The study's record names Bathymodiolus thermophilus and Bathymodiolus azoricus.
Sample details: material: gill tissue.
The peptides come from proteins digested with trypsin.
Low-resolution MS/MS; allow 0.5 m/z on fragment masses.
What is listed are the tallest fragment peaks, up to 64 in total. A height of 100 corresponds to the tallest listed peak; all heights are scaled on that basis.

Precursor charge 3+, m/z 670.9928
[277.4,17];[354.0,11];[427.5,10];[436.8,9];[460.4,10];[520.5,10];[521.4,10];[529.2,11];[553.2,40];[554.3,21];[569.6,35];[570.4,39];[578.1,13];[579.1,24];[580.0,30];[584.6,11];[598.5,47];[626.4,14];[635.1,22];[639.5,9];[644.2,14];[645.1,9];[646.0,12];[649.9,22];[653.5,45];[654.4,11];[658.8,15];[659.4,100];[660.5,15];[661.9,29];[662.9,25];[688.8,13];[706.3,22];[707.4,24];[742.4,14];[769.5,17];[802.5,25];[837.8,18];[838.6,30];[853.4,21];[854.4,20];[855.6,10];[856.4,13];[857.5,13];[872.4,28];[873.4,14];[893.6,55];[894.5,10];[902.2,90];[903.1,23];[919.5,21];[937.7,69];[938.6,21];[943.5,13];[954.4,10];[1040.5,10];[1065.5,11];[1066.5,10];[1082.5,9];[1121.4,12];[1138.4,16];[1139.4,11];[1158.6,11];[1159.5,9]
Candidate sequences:
- HAQALNAFTNSSTN[Deamidated]SYKR 95%
Mods: deamidation on N14; Formula: C85H131N27O30; Theoretical neutral mass: 2009.9555 Da; Precursor mass error: +0.5 ppm; Matched intensity: 35%
Peak identities:
| m/z | ion |
|---|---|
| 529.2 | y9^2 |
| 553.2 | y4 |
| 580.0 | y10^2 |
| 635.1 | b6 |
| 653.5 | y11^2 |
| 688.8 | y12^2 |
| 706.3 | b7 |
| 769.5 | y6 |
| 802.5 | y14^2 |
| 837.8 | y15^2 |
| 853.4 | b8 |
| 856.4 | y7 |
| 902.2 | y16^2 |
| 937.7 | y17^2 |
| 943.5 | y8 |
| 954.4 | b9 |
| 1158.6 | y10 |
| 1159.5 | y10 isotope |